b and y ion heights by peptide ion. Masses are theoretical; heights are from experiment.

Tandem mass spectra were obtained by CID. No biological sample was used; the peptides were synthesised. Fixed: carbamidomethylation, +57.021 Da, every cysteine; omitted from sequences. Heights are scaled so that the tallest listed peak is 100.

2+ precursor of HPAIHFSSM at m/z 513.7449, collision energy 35
150.06 4 y1
235.12 39 b2
237.09 25 y2
278.65 13 b5^2
304.63 5 y5^2
306.16 4 b3
324.12 11 y3
352.19 18 b6^2
361.17 1 y6^2
395.70 59 b7^2
419.24 11 b4
439.22 55 b8^2
445.22 100 y8^2
471.19 14 y4
556.30 30 b5
608.25 12 y5
703.37 26 b6
721.33 6 y6
790.40 15 b7
792.37 30 y7
877.43 6 b8
889.42 52 y8

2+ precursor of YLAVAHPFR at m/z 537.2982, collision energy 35
175.12 3 y1
277.15 31 b2
278.65 7 y4^2
314.17 7 y5^2
322.19 2 y2
348.19 38 b3
363.71 12 y6^2
376.71 1 b7^2
399.22 87 y7^2
419.24 80 y3
447.26 10 b4
455.77 19 y8^2
518.30 11 b5
556.30 68 y4
627.34 100 y5
655.36 30 b6
726.40 37 y6
752.41 1 b7
797.44 80 y7
899.48 4 b8
910.53 2 y8

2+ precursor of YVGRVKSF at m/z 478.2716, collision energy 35
166.09 11 y1
253.12 29 y2
263.14 17 b2
347.21 8 y6^2
352.22 7 b6^2
381.21 6 y3
395.73 54 b7^2
396.74 14 y7^2
575.33 6 b5
636.38 1 y5
693.40 100 y6
703.42 69 b6
790.46 4 b7
792.47 7 y7

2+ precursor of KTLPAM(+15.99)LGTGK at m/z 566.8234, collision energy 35
204.13 1 y2
230.15 6 b2
305.18 1 y3
343.23 13 b3
362.20 5 y4
395.71 17 y8^2
452.25 12 y9^2
475.29 5 y5
502.78 1 y10^2
622.32 3 y6
693.36 4 y7
771.44 1 b7
790.41 100 y8
828.46 1 b8
903.50 33 y9
929.51 3 b9
986.53 13 b10
1004.54 55 y10

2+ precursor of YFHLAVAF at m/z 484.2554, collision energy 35
166.09 58 y1
237.12 28 y2
336.19 4 y3
401.72 20 b7^2
402.72 4 y7^2
407.23 2 y4
448.20 4 b3
520.31 2 y5
561.28 3 b4
632.32 11 b5
657.37 2 y6
731.39 49 b6
802.42 100 b7
804.44 1 y7

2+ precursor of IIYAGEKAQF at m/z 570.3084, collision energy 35
166.09 4 y1
227.18 32 b2
294.14 4 y2
365.18 1 y3
375.69 2 y7^2
390.24 18 b3
457.22 29 y8^2
461.28 22 b4
487.77 48 b9^2
493.28 6 y4
513.77 4 y9^2
518.30 5 b5
622.32 7 y5
647.34 7 b6
679.34 56 y6
750.38 27 y7
775.43 4 b7
846.47 13 b8
913.44 100 y8
974.53 33 b9
1026.53 1 y9

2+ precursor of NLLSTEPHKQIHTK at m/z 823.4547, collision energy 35
341.22 18 b3
385.22 12 y3
428.25 5 b4
494.79 5 y8^2
498.30 10 y4
609.83 5 y10^2
626.36 12 y5
653.35 18 y11^2
658.34 5 b6
699.88 30 b12^2
709.89 32 y12^2
750.40 35 b13^2
754.46 12 y6
755.39 5 b7
766.43 8 y13^2
891.52 5 y7
892.45 8 b8
988.57 100 y8
1020.55 15 b9
1117.61 10 y9
1148.61 8 b10
1218.66 12 y10
1261.69 38 b11
1305.69 25 y11
1398.75 8 b12
1418.78 5 y12

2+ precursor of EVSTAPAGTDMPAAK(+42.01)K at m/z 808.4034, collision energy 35
317.22 2 y2
388.26 1 y3
452.23 13 y8^2
488.24 11 b5
556.35 15 y5
564.79 15 y11^2
600.31 4 y12^2
650.83 2 y13^2
656.33 2 b7
687.39 6 y6
694.35 11 y14^2
713.35 1 b8
743.88 3 y15^2
903.46 3 y8
929.42 2 b10
960.48 9 y9
1031.52 2 y10
1060.46 4 b11
1128.57 100 y11
1199.61 6 y12
1228.55 1 b13
1299.59 2 b14
1300.66 2 y13
1387.69 1 y14
1469.69 3 b15

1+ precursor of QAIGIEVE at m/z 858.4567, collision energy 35
313.19 8 b3
370.21 12 b4
376.17 4 y3
483.29 31 b5
489.26 4 y4
546.28 15 y5
612.34 36 b6
659.36 60 y6
711.40 100 b7
730.40 5 y7

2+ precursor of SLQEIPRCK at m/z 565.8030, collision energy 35
201.12 8 b2
280.65 2 y4^2
307.14 2 y2
329.18 8 b3
337.19 2 y5^2
401.72 1 y6^2
458.22 53 b4
463.24 5 y3
465.74 61 y7^2
522.29 11 y8^2
560.30 100 y4
571.31 2 b5
673.38 45 y5
802.42 51 y6
824.46 5 b7
930.48 20 y7
984.49 4 b8

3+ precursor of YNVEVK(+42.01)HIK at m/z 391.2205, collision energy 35
130.60 2 y2^2
147.11 6 y1
260.20 4 y2
278.11 28 b2
284.18 4 y4^2
333.72 26 y5^2
377.18 4 b3
397.26 2 y3
398.24 6 y6^2
447.77 100 y7^2
456.73 2 b7^2
504.80 69 y8^2
506.22 4 b4
567.36 3 y4
666.43 4 y5
795.47 3 y6

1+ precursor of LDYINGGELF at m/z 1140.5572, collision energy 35
392.18 21 b3
408.21 17 y3
505.27 25 b4
522.26 29 y5
619.31 50 b5
636.30 50 y6
676.33 12 b6
733.35 58 b7
749.38 50 y7
862.39 92 b8
912.45 42 y8
975.48 100 b9
1027.47 25 y9

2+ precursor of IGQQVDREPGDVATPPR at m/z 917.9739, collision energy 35
369.22 10 y3
427.23 1 b4
470.27 3 y4
526.30 1 b5
541.31 3 y5
598.29 66 b11^2
640.38 97 y6
641.33 39 b6
655.33 2 y12^2
733.87 1 b14^2
755.40 4 y7
768.89 3 y14^2
782.39 2 b15^2
797.43 8 b7
812.43 2 y8
832.92 2 y15^2
861.43 1 y16^2
909.48 59 y9
926.47 10 b8
1038.52 8 y10
1080.54 2 b10
1194.62 7 y11
1195.57 100 b11
1294.64 3 b12
1365.68 3 b13
1466.72 11 b14